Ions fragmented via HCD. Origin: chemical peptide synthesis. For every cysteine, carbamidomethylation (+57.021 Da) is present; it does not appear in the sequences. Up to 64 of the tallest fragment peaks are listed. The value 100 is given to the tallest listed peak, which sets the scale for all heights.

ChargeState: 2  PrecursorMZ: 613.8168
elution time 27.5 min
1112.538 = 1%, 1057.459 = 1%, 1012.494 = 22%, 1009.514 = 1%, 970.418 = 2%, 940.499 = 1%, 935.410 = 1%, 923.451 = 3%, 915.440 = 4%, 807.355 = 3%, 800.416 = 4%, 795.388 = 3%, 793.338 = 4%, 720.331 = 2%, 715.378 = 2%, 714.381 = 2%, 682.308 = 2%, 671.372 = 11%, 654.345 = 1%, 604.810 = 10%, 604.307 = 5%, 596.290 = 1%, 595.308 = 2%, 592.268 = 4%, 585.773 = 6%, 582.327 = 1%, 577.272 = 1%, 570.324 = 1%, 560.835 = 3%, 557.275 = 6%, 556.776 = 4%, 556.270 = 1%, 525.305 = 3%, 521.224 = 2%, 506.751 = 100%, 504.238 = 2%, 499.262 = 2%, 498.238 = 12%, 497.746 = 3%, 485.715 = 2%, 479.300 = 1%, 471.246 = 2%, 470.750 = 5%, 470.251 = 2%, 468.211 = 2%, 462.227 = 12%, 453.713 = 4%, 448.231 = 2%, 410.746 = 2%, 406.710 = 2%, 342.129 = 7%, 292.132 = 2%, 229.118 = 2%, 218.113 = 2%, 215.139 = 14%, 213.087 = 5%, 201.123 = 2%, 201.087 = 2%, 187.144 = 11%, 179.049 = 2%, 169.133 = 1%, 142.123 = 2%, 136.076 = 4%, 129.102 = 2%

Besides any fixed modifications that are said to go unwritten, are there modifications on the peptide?
No, nothing to report.

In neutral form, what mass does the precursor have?
1225.619 Da [(m/z − 1.00728) × 2].

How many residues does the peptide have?
11 residues in total.

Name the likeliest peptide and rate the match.
LTPDEPKDLQA (almost certain)

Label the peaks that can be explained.
| m/z | ion |
|---|---|
| 187.144 | a2 |
| 201.087 | y2-NH3 |
| 201.123 | internal-DL-CO |
| 213.087 | internal-PD |
| 215.139 | b2 |
| 218.113 | y2 |
| 229.118 | internal-DL |
| 342.129 | internal-PDE |
| 497.746 | y9-H2O²⁺ |
| 498.238 | y9-NH3²⁺ |
| 506.751 | y9²⁺ |
| 557.275 | y10²⁺ |
| 582.327 | internal-PKDLQ |
| 604.810 | parent-H2O²⁺ |
| 654.345 | y6-NH3 |
| 671.372 | y6 |
| 682.308 | internal-PDEPKD |
| 800.416 | y7 |
| 915.440 | y8 |
| 1009.514 | b9 |
| 1012.494 | y9 |

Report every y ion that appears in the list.
y2, y6, y7, y8, y9 and y10.